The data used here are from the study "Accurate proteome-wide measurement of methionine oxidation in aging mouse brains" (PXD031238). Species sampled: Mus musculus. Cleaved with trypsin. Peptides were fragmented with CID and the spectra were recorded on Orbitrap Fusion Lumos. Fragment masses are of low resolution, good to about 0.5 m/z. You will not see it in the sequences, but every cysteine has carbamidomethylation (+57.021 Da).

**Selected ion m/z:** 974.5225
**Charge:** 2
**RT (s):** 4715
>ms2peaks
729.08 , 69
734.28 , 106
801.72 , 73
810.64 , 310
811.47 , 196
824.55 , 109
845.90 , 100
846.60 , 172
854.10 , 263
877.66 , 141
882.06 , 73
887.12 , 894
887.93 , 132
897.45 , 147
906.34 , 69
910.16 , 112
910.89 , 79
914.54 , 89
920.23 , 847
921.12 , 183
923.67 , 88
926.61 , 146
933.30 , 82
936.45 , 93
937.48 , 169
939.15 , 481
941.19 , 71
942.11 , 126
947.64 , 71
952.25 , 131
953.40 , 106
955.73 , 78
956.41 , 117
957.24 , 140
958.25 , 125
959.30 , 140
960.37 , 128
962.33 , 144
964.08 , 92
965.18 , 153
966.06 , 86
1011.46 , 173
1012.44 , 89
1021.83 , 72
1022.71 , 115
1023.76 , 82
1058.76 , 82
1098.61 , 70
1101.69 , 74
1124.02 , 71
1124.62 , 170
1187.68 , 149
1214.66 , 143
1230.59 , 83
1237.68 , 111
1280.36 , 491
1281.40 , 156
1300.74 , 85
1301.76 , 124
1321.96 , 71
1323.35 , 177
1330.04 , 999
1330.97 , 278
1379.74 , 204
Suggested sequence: NILLSGLLLNYSQDEQK, 0.90
Formula: C86H142N22O29
Explained intensity: 12%
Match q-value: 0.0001
Source protein: D-ribitol-5-phosphate cytidylyltransferase (Crppa, Q5RJG7)
Residues: 401-417
Taxon: Mus musculus
Fragment assignments: {"y6": 734.28, "b8": 824.55, "y7": 897.45, "b9": 937.48, "y8": 1011.46, "y8+i": 1012.44, "y9": 1124.62, "b11": 1214.66, "y10": 1237.68, "b12": 1301.76}